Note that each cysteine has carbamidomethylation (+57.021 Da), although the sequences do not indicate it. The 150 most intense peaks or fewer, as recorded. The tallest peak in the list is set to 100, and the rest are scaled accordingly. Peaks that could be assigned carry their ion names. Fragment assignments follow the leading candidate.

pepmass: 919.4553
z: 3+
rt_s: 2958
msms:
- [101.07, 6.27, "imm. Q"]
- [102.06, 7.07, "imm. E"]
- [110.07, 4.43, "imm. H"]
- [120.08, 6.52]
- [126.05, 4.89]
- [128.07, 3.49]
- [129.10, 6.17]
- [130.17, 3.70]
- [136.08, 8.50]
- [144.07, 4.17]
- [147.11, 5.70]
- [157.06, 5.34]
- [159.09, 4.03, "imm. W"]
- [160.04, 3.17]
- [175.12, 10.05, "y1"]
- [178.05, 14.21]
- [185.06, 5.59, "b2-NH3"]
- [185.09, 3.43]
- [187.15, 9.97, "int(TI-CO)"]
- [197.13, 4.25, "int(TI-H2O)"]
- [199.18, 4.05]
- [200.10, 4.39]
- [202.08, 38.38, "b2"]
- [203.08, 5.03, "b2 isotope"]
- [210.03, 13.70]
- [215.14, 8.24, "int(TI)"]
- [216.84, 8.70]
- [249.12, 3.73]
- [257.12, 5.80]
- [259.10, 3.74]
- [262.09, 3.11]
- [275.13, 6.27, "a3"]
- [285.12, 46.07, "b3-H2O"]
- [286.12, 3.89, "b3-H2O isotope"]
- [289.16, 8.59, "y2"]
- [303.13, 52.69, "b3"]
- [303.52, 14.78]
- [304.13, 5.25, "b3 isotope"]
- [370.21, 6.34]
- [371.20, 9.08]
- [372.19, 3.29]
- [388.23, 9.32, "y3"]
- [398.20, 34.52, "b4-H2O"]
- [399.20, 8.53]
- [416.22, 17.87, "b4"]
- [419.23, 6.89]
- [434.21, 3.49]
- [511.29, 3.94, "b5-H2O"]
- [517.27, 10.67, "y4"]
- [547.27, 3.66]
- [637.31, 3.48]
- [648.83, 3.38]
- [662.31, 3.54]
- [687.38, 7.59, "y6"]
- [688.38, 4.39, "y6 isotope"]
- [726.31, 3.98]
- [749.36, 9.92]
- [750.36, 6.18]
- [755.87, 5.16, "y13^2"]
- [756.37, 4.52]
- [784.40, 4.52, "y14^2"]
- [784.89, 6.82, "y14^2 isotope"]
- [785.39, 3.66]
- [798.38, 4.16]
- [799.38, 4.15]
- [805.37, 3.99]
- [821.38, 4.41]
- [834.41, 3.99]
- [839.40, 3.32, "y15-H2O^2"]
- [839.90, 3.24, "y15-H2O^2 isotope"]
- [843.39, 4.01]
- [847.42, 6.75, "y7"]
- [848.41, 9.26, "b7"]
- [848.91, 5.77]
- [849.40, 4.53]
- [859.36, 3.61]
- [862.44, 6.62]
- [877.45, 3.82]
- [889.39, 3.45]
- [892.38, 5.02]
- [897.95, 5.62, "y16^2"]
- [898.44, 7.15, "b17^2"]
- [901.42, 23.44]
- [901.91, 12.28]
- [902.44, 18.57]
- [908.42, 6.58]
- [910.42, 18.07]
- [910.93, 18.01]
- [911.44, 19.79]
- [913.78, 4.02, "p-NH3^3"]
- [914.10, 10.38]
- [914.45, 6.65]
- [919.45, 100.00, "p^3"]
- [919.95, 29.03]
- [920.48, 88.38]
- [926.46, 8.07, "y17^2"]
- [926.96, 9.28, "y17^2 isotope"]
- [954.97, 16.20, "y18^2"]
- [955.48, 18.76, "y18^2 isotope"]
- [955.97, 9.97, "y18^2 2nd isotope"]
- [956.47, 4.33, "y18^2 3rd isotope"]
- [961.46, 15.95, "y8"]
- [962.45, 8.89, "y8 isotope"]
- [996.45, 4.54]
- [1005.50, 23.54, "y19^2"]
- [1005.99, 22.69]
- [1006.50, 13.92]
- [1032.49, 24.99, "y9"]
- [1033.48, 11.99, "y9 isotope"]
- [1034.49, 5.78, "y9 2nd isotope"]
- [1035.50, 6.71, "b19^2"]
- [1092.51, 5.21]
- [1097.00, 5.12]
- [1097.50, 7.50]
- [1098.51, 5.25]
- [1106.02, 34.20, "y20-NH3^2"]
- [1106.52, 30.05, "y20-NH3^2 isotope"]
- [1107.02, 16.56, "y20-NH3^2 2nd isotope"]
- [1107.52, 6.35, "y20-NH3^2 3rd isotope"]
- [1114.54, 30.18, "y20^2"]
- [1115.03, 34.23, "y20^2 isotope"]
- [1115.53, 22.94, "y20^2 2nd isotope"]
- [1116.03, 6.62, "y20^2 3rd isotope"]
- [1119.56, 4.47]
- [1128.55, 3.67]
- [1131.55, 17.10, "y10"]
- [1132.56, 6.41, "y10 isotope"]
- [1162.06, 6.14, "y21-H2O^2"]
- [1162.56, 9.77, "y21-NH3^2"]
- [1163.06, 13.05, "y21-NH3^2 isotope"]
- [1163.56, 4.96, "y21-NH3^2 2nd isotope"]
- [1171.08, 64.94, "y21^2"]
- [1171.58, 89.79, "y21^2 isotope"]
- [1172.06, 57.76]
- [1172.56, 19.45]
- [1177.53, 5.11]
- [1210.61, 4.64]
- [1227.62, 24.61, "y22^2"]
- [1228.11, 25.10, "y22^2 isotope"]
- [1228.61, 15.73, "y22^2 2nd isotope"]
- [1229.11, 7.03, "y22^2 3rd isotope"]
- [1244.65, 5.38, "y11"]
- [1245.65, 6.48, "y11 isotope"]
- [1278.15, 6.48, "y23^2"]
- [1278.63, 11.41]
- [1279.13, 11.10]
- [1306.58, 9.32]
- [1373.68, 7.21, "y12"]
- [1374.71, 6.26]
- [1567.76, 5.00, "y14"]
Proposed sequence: SNTIIW(+31.99)TGGVQGHEIVANCGIEVNR, 0.90
Formula: C116H186N36O40S | Matched intensity: 61% | Neutral mass: 2755.344 Da | Order taken from the database: S1-N2, V10-Q11, G20-I21

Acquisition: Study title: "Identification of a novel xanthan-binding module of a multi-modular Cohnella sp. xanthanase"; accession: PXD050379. The biological material was derived from Cohnella sp. Enzyme: trypsin. Instrument: Q Exactive HF, HCD.